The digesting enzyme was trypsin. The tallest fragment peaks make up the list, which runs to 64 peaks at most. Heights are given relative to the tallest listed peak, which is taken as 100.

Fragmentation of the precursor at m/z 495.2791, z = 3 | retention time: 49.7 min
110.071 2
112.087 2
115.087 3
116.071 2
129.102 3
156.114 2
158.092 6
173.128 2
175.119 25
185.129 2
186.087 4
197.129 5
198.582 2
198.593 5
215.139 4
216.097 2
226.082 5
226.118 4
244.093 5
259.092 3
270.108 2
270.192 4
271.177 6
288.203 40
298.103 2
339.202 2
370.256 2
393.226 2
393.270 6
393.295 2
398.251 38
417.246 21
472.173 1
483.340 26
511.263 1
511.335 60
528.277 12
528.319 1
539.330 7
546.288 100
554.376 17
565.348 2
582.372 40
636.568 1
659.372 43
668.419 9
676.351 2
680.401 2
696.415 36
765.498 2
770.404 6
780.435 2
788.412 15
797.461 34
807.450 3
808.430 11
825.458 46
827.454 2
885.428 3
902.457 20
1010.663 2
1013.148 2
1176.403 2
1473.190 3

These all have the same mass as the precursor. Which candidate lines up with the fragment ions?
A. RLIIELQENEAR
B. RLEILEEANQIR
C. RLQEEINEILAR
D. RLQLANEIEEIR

Select D (RLQLANEIEEIR). Matched b and y ions: 2 for A, 3 for B, 3 for C and 13 for D.

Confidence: high, 99%
Interpreted peaks:
Imm-R-NH3: 112.087
y1-NH3: 158.092
y1: 175.119
int(LA): 185.129
int(AN): 186.087
int(NE-CO): 216.097
int(NE-H2O): 226.082
int(NE): 244.093
int(EE): 259.092
b2: 270.192
y2-NH3: 271.177
y2: 288.203
a3: 370.256
b3: 398.251
y3: 417.246
a4: 483.340
b4: 511.335
y4-H2O: 528.277
y4: 546.288
a5: 554.376
b5-NH3: 565.348
b5: 582.372
y5: 659.372
a6: 668.419
b6: 696.415
y6-H2O: 770.404
y6: 788.412
a7: 797.461
b7-H2O: 807.450
b7-NH3: 808.430
b7: 825.458
y7-NH3: 885.428
y7: 902.457